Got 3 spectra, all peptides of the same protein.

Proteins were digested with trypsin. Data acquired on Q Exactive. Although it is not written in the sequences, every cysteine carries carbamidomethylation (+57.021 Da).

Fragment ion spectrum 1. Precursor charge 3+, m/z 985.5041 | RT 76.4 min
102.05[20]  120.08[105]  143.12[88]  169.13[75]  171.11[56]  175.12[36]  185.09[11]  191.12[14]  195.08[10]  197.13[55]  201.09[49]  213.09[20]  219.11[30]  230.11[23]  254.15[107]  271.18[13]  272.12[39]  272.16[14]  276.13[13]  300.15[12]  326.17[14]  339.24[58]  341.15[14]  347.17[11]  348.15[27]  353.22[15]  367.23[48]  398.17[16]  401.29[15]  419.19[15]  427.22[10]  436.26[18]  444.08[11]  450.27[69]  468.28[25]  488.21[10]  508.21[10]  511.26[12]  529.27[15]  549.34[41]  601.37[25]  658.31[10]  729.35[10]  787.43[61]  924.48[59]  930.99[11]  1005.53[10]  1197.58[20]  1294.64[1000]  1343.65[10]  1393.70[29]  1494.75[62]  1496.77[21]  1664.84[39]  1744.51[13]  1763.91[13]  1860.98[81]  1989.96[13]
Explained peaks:
mz,ion
175.12,y1 +R
401.29,y3 +LI
601.37,y5 +AE
787.43,y7 +GE
924.48,y8 +H
1197.58,y11 +GSE
1294.64,y12 +P
1393.70,y13 +V
1494.75,y14 +T
1664.84,y16 +GL
1763.91,y17 +V
1860.98,y18 +P
930.99,y18(2+)
171.11,b2 +GL
300.15,b3 +E
529.27,b6 +TGA
271.18,y2-NH3
511.26,b6-H2O
658.31,b7-H2O
729.35,b8-H2O
143.12,a2
272.16,a3
169.13,internal PV-CO
191.12,internal AF-CO
197.13,internal PV
201.09,internal AE
219.11,internal AF
230.11,internal TGA
254.15,internal PVG
272.12,internal AEA
276.13,internal GAF
347.17,internal GAFA
348.15,internal FAE
367.23,internal PVGL
419.19,internal AFAE
468.28,internal PVGLT
508.21,internal PGSEH
102.05,imm(E)
120.08,imm(F)
Peptide call: GLETGAFAEAFPVGLTVPGSEHGEAELIR
Confidence: very high

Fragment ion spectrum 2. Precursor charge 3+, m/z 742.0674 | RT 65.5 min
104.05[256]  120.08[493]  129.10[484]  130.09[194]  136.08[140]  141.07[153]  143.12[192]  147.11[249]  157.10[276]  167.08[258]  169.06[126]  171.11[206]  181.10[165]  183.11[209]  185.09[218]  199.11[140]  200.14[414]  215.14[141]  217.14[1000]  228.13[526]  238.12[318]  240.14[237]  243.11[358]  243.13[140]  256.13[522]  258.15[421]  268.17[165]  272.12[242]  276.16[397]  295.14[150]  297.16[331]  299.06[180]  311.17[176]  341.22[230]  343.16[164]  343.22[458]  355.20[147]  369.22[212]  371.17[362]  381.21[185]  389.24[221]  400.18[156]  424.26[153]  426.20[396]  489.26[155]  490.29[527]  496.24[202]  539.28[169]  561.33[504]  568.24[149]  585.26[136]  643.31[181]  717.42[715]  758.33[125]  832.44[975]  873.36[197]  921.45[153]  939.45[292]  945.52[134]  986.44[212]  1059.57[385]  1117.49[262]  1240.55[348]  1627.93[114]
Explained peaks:
mz,ion
147.11,y1 +K
276.16,y2 +E
389.24,y3 +I
490.29,y4 +T
561.33,y5 +A
717.42,y7 +GV
832.44,y8 +D
945.52,y9 +I
1059.57,y10 +N
243.11,b3 +ANG
585.26,b6 +VEN
939.45,b10
129.10,y1-H2O
130.09,y1-NH3
258.15,y2-H2O
169.06,b2-NH3
568.24,b6-NH3
921.45,b10-H2O
228.13,internal GVA
272.12,internal DGV
341.22,internal LLN
343.16,internal VEN
355.20,internal PTVG
400.18,internal NGVE
Peptide call: ANGVENPTVGLLNIDGVATIEK
Confidence: very high

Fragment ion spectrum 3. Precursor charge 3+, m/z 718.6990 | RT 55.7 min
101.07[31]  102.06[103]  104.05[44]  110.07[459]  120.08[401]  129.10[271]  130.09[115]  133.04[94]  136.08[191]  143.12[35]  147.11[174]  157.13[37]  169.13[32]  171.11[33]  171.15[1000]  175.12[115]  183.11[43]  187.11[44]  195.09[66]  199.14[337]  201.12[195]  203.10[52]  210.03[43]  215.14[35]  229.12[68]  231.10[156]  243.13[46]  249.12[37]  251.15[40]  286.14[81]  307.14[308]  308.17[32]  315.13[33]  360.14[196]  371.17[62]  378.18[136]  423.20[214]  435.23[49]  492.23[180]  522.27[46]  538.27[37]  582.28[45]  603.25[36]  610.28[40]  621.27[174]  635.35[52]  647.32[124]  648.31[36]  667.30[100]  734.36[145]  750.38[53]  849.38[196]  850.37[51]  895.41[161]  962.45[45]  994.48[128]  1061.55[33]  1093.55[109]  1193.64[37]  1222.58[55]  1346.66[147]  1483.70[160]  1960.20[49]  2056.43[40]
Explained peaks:
mz,ion
147.11,y1 +K
307.14,y2 +C
378.18,y3 +A
492.23,y4 +N
621.27,y5 +E
734.36,y6 +I
849.38,y7 +D
962.45,y8 +I
1346.66,y12
199.14,b2 +VV
1093.55,b10
129.10,y1-H2O
130.09,y1-NH3
603.25,y5-H2O
522.27,y9-H2O(2+)
538.27,b10-H2O(2+)
171.15,a2
143.12,internal GI-CO
171.11,internal GI
183.11,internal VT-H2O
195.09,internal HG
201.12,internal VT
203.10,internal TE-CO
215.14,internal EI-CO
229.12,internal ID
231.10,internal TE
243.13,internal EI
251.15,internal IH
286.14,internal GID
308.17,internal IHG
315.13,internal ENA
360.14,internal TEE
423.20,internal HGID
102.06,imm(E)
110.07,imm(H)
133.04,imm(C(cam))
Peptide call: VVTEEIHGIDVIDIENACK
Confidence: very high

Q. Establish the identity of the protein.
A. Glycine reductase (HMPREF9195_01245, A0AA87NS86, Treponema medium).

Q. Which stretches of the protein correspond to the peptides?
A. GLETGAFAEAFPVGLTVPGSEHGEAELIR (18-46), ANGVENPTVGLLNIDGVATIEK (154-175), VVTEEIHGIDVIDIENACK (324-342).

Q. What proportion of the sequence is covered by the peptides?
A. The peptides include 70 of the 382 residues of the protein (18%).